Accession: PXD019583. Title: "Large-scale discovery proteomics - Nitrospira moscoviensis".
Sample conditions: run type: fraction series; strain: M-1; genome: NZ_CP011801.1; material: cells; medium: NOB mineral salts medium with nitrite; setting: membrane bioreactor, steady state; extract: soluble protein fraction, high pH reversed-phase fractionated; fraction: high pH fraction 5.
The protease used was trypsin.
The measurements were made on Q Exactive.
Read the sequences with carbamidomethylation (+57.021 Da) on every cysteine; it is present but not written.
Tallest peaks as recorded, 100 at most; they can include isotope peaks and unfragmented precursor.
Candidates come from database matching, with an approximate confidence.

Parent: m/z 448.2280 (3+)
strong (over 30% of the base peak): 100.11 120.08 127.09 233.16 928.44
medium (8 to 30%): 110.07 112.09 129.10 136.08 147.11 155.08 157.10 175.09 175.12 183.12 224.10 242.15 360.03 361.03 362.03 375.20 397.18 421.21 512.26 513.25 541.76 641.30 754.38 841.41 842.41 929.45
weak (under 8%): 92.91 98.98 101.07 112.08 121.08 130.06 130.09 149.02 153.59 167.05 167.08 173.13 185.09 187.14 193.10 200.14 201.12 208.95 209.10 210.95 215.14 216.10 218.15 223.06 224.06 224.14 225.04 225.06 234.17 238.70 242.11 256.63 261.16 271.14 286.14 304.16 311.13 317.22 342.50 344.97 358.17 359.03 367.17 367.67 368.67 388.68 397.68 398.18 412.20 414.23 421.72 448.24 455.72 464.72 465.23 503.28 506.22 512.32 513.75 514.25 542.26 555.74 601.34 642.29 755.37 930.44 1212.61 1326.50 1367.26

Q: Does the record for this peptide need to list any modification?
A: None.

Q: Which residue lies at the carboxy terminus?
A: The residue is arginine (R).

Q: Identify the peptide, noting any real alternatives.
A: LFGPSSLEHAER
How sure: 0.99
Lower-ranked matches: none

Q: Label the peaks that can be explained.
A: 110.07: Imm-H | 112.09: Imm-R-NH3 | 120.08: Imm-F | 121.08: Imm-F+i | 127.09: int(GP-CO) | 155.08: int(GP) | 157.10: int(PS-CO) | 167.08: int(PS-H2O) | 173.13: int(SL-CO) | 175.12: y(1) | 185.09: int(PS) | 201.12: int(SL) | 209.10: int(HA) | 224.10: int(GPS-H2O) | 233.16: a(2) | 234.17: a(2)+i | 242.11: int(GPS) | 256.63: y(4)²⁺ | 261.16: b(2) | 304.16: y(2) | 342.50: y(9)³⁺ | 358.17: y(3)-NH3 | 375.20: y(3) | 412.20: y(7)-H2O²⁺ | 421.21: y(7)²⁺ | 455.72: y(8)-H2O²⁺ | 464.72: y(8)²⁺ | 465.23: y(8)²⁺+i | 512.26: y(4) | 513.25: y(9)²⁺ | 513.75: y(9)²⁺+i | 514.25: y(9)²⁺+2i | 541.76: y(10)²⁺ | 542.26: y(10)²⁺+i | 641.30: y(5) | 642.29: y(5)+i | 754.38: y(6) | 841.41: y(7) | 842.41: y(7)+i | 928.44: y(8) | 929.45: y(8)+i